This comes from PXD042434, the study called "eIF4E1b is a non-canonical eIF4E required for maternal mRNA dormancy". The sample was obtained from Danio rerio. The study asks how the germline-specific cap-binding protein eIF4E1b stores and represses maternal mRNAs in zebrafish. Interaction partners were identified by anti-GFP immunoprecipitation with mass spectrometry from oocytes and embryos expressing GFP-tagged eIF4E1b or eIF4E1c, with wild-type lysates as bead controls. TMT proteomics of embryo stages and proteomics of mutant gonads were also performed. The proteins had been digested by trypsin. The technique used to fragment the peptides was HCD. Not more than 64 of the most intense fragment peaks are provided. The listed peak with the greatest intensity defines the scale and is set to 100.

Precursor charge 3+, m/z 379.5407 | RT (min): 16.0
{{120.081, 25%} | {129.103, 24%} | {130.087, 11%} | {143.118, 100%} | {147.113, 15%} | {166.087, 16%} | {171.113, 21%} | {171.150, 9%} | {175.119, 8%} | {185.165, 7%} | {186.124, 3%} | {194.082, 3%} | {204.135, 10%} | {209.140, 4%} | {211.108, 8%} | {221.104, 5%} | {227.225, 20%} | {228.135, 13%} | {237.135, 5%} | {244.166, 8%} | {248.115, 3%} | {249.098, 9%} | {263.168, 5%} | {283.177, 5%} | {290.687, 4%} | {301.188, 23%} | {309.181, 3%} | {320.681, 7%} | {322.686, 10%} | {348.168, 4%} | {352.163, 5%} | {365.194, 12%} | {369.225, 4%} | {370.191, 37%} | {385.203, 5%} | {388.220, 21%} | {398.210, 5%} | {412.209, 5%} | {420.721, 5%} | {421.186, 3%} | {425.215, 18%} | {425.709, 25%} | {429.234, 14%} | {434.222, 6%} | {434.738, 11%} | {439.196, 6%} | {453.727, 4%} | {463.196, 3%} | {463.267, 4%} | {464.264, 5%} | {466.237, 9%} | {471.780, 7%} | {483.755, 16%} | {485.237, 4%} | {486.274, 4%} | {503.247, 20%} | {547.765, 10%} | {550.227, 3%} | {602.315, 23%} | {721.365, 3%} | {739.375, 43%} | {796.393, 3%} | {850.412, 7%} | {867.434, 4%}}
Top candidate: AVVQHVDSPGK, 99%
PTMs: none; Molecular formula: C49H81N15O16; Monoisotopic mass: 1135.5986 Da; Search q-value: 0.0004; Neutral mass: 1135.600 Da; Stretches of unproven order: A1-V2
Identified fragments: y_1-H2O = 129.103; y_1-NH3 = 130.087; a_2 = 143.118; y_1 = 147.113; b_2 = 171.113; y_2-H2O = 186.124; y_2 = 204.135; int HV-CO = 209.140; int VQ = 228.135; int HV = 237.135; y_3-H2O = 283.177; y_3 = 301.188; int HVD = 352.163; int VQH = 365.194; y_7++ = 370.191; y_4 = 388.220; y_8-H2O++ = 425.215; y_8-NH3++ = 425.709; y_8++ = 434.222; int HVDS = 439.196; int VVQH = 464.264; y_9++ = 483.755; y_5-H2O = 485.237; y_5 = 503.247; y_6 = 602.315; y_7-H2O = 721.365; y_7 = 739.375; y_8-NH3 = 850.412; y_8 = 867.434